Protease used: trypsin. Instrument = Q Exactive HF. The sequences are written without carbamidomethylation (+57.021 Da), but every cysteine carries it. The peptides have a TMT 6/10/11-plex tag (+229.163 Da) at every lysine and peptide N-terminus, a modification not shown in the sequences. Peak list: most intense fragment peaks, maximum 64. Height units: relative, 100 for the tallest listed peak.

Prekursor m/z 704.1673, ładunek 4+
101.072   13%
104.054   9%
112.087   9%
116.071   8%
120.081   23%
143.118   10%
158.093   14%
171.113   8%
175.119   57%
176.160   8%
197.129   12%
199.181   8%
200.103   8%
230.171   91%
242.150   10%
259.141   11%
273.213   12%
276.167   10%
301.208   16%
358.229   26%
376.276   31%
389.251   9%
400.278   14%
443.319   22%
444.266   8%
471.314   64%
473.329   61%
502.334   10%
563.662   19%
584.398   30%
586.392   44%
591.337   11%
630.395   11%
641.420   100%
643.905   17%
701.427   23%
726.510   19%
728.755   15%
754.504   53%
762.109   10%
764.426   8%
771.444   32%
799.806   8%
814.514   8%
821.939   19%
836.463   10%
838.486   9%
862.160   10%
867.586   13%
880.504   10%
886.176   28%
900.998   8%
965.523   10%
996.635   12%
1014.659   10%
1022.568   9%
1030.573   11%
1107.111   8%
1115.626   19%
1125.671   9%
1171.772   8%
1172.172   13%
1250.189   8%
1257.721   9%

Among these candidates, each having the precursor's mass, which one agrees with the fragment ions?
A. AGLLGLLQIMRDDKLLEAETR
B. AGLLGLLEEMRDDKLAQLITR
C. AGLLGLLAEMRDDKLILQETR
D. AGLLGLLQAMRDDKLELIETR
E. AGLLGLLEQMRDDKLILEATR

AGLLGLLEEMRDDKLAQLITR, labeled B. Matching the b and y ions to the spectrum gives 14 for A, 29 for B, 14 for C, 14 for D and 15 for E.

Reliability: 99%
Annotation: {"Imm-Q": 101.07, "Imm-M": 104.05, "Imm-R-NH3": 112.09, "internal-GL-CO": 143.12, "y1-NH3": 158.09, "internal-GL": 171.11, "y1": 175.12, "internal-AQ": 200.10, "tag ion": 230.17, "internal-QL": 242.15, "y2-NH3": 259.14, "a1": 273.21, "y2": 276.17, "b1": 301.21, "b2": 358.23, "y3": 389.25, "a3": 443.32, "b3": 471.31, "y4": 502.33, "y12^3": 563.66, "b4": 584.40, "y8^2": 586.39, "y5": 630.40, "b5": 641.42, "y9^2": 643.91, "y6": 701.43, "a6": 726.51, "b16^3": 728.76, "b6": 754.50, "b12^2": 764.43, "b17^3": 771.44, "y7": 814.51, "b13^2": 821.94, "y20^3": 838.49, "b7": 867.59, "b20^3": 880.50, "y13-NH3^2": 901.00, "y14-NH3^2": 965.52, "b8": 996.64, "y15^2": 1030.57, "y17-NH3^2": 1107.11, "y17^2": 1115.63, "b9": 1125.67, "y8": 1171.77, "y18^2": 1172.17}